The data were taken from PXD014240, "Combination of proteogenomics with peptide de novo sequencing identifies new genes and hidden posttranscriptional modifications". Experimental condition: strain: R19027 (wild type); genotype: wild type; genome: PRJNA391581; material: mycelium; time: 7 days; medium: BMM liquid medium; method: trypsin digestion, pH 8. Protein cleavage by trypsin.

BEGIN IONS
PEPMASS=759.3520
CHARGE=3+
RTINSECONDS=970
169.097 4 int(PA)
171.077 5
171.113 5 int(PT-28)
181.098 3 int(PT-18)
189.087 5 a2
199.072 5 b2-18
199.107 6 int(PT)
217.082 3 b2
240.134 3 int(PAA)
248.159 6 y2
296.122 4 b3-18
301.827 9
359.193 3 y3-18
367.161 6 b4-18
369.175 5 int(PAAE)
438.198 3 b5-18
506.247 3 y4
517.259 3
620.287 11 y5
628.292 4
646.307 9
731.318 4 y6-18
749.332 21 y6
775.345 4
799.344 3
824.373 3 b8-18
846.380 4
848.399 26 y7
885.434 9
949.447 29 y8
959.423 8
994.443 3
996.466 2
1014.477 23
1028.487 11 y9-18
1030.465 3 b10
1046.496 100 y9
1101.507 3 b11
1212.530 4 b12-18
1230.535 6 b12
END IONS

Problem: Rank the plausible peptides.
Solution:
1) ESPAAEKETSAEPTVENEETK, probability 0.99